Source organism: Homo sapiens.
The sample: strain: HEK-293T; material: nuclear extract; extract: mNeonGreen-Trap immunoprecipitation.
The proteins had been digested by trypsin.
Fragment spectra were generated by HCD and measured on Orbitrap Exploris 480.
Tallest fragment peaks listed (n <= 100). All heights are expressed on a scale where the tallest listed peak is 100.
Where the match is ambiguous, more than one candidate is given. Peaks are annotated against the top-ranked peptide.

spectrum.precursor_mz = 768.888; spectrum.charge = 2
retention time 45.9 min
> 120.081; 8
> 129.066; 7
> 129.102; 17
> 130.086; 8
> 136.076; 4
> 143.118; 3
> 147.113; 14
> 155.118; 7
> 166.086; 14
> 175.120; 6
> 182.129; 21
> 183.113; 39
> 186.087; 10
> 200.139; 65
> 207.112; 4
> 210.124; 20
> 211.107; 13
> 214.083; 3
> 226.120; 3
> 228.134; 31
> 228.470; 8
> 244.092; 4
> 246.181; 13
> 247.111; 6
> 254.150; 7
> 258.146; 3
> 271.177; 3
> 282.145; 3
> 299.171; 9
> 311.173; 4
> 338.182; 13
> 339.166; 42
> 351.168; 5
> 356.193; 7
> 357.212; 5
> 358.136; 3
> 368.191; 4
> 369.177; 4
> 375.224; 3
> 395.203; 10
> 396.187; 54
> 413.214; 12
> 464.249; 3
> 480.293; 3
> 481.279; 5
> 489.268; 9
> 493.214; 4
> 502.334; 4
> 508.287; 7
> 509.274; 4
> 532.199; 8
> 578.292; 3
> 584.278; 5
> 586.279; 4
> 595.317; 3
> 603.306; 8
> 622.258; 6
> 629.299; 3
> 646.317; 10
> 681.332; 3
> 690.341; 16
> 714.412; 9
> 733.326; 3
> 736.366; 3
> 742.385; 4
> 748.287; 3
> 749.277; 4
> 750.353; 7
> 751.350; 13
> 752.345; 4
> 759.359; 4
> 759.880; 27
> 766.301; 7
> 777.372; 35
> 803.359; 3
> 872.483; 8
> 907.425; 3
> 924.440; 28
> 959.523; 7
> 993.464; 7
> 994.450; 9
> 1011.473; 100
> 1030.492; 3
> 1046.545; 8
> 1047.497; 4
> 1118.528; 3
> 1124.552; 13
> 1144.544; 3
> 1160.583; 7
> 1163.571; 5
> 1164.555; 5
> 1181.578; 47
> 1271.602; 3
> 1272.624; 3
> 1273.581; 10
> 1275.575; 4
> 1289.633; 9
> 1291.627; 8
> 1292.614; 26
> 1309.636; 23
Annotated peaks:
immonium F 120.081
y1-H2O 129.102
y1-NH3 130.086
y1 147.113
internal QG 186.087
a2 200.139
b2-H2O 210.124
b2-NH3 211.107
b2 228.134
internal NE 244.092
y2 246.181
internal GIS 258.146
internal QGI 299.171
b3-H2O 338.182
b3-NH3 339.166
b3 356.193
y3-H2O 357.212
internal NNE 358.136
y3 375.224
b4-H2O 395.203
b4-NH3 396.187
b4 413.214
y4 489.268
b5-H2O 508.287
b5-NH3 509.274
y5-NH3 586.279
b6-H2O 595.317
y5 603.306
y12-H2O 2+ 646.317
y6 690.341
b7-H2O 742.385
y7-H2O 759.359
prec-H2O 2+ 759.880
y7 777.372
y8 924.440
y9-H2O 993.464
y9-NH3 994.450
y9 1011.473
b10-H2O 1030.492
y10 1124.552
b11-H2O 1144.544
y11-H2O 1163.571
y11-NH3 1164.555
y11 1181.578
b12-H2O 1273.581
y12-H2O 1291.627
y12-NH3 1292.614
y12 1309.636
Candidate: QVQGISFSSNNEVK
Confidence: 99%
Modified residues: none; Elemental formula: C65H105N19O24; Calculated monoisotopic mass: 1535.7580 Da; Intensity explained: 71%; Bonds covered: 12 of 13; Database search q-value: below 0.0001; From protein: DNA polymerase theta (POLQ, O75417); Protein positions: 1689-1702; Order taken from the database: Q1-V2
Likely also present: VM(ox)ENSSGTPDILTR, 2+, precursor 768.37. Ions: y1 175.120, b2 247.111, y4 502.334, y6 714.412, y8 872.483, y10 1046.545, y11 1160.583, y12 1289.633